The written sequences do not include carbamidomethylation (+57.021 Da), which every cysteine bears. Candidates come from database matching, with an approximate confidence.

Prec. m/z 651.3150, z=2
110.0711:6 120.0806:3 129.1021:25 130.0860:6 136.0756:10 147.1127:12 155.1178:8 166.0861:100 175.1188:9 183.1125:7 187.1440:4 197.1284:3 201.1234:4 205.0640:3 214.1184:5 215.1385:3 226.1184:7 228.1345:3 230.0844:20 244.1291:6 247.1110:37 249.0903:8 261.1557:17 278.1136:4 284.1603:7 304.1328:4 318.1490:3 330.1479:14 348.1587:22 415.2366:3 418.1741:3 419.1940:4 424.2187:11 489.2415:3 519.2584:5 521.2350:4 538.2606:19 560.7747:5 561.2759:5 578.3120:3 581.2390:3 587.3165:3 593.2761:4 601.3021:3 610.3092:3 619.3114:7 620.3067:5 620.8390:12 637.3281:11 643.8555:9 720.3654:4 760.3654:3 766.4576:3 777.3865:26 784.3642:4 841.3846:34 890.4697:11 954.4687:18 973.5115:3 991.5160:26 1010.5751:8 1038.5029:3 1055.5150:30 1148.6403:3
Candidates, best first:
1. VM(ox)TLGM(ox)VNYNK 99%
Elemental formula: C55H92N14O18S2
Calculated mass: 1300.6155 Da
Bond coverage: 9 of 10
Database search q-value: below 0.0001
Neutral mass: 1300.615 Da
Order taken from the database: V1-M2
Peaks accounted for: 129.10 y1-H2O, 130.09 y1-NH3, 136.08 immonium Y, 147.11 y1, 183.11 b2-CH4SO, 187.14 int. TL-CO, 197.13 int. TL-H2O, 205.06 int. GM(ox), 214.12 int. VN, 215.14 int. TL, 244.13 y2-NH3, 247.11 b2, 249.09 int. M(ox)T, 261.16 y2, 278.11 int. NY, 284.16 b3-CH4SO, 304.13 int. GM(ox)V, 318.15 int. LGM(ox), 330.15 b3-H2O, 348.16 b3, 418.17 int. GM(ox)VN, 419.19 int. M(ox)TLG, 424.22 y3, 519.26 y9-H2O 2+, 521.24 y4-NH3, 538.26 y4, 601.30 b6-CH4SO, 619.31 prec-CH4SO 2+, 620.31 y5-NH3, 637.33 y5, 720.37 y6-CH4SO, 777.39 y7-CH4SO, 784.36 y6, 841.38 y7, 890.47 y8-CH4SO, 954.47 y8, 991.52 y9-CH4SO, 1055.52 y9

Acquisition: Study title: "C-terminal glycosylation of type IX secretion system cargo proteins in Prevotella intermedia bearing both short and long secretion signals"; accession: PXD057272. The biological source of the sample is Prevotella intermedia ATCC 25611 = DSM 20706. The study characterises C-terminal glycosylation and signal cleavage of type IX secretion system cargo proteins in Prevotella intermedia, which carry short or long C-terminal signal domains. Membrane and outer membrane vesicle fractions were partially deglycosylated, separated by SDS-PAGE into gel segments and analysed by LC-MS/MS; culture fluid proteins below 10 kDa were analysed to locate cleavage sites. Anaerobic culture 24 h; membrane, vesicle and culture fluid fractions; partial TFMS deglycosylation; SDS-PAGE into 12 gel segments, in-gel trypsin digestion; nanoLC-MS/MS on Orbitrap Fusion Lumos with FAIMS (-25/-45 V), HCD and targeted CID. Conditions of this sample: strain: ATCC 25611; medium: brain-heart infusion and tryptic soy broth with hemin, vitamin K and cysteine; time: 24 h growth. Digestion was done with trypsin. The data come from Orbitrap Fusion Lumos.